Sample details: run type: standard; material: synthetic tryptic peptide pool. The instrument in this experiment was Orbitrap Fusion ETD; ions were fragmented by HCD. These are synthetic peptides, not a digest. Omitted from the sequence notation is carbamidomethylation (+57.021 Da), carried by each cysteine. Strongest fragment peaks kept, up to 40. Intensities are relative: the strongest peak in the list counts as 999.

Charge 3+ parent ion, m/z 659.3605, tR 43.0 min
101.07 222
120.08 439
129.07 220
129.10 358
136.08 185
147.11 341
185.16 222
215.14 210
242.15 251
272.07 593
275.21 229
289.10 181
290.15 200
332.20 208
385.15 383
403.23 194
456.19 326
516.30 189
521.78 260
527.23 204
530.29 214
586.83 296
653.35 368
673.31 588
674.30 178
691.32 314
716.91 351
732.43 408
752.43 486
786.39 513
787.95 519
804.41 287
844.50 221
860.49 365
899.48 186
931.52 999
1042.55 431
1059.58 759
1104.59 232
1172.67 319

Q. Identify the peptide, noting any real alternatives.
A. QCIAAFLLQAQTENIKK, 99%

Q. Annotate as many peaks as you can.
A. 931.52 = y8, 1059.58 = y9, 272.07 = b2-NH3, 673.31 = b6-H2O, 787.95 = y14++, 786.39 = b7-H2O, 752.43 = y13++, 120.08 = immonium F, 1042.55 = y9-NH3, 732.43 = y6, 385.15 = b3-NH3, 653.35 = precursor-H2O+++, 860.49 = y7, 129.10 = y1-H2O, 716.91 = y12++, 147.11 = y1, 456.19 = b4-NH3, 1172.67 = y10, 691.32 = b6, 586.83 = y10++, 804.41 = b7, 521.78 = y9-NH3++, 242.15 = int(LQ), 275.21 = y2, 101.07 = a1, 844.50 = y15++, 530.29 = y9++, 332.20 = int(AFL), 527.23 = b5-NH3, 290.15 = int(AAF), 403.23 = int(IAAF), 899.48 = b8-H2O, 289.10 = b2, 674.30 = b6-NH3

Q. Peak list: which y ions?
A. y1, y2, y6, y7, y8, y9, y10, y12, y13, y14 and y15.

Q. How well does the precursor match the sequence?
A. Error +1.8 ppm vs. calculated m/z 659.3593.